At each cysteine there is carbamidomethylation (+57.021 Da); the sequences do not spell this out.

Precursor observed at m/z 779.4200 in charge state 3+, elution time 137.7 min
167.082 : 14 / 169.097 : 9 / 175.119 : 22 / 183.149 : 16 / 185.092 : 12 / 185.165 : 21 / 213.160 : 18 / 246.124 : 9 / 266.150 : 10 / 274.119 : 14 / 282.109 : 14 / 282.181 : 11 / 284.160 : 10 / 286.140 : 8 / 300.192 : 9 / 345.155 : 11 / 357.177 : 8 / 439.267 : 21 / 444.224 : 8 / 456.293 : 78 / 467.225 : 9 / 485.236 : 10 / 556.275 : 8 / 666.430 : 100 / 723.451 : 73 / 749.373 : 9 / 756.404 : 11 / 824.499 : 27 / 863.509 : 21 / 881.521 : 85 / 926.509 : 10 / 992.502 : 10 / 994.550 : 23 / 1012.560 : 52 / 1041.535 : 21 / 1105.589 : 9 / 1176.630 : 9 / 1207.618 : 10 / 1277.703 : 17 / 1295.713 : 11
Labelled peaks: 666.430 = y6, 881.521 = y9, 456.293 = y4, 723.451 = y7, 1012.560 = y10, 824.499 = y8, 994.550 = y10-H2O, 175.119 = y1, 1041.535 = b10, 863.509 = y9-H2O, 439.267 = y4-NH3, 185.165 = a2, 213.160 = b2, 1277.703 = y13-H2O, 167.082 = int PS-H2O, 274.119 = int SW, 185.092 = int PS, 756.404 = b7, 345.155 = int SWA, 1295.713 = y13, 282.181 = b3-H2O, 266.150 = int PSV-H2O, 284.160 = int PSV, 1207.618 = b12-H2O, 926.509 = b9, 169.097 = int PA, 300.192 = b3, 246.124 = int SW-CO, 286.140 = int GLD, 444.224 = int VSWA, 357.177 = int AGLD
Candidate: IVSWAQAGLDPSVMGTGPIPAIR [0.99]
PTMs: none
Monoisotopic mass: 2335.2358 Da
Error: +1.0 ppm
Explained intensity: 89%
Observed mass: 2335.238 Da

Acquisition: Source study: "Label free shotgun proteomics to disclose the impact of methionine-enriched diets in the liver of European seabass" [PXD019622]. Organism of origin: Dicentrarchus labrax. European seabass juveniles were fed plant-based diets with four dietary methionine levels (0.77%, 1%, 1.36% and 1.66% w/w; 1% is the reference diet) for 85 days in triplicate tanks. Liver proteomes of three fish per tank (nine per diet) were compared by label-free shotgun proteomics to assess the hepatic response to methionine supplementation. Experimental condition: material: liver; time: 85 days of feeding. The digest was prepared with trypsin. The mass spectrometer used for acquisition was Q Exactive.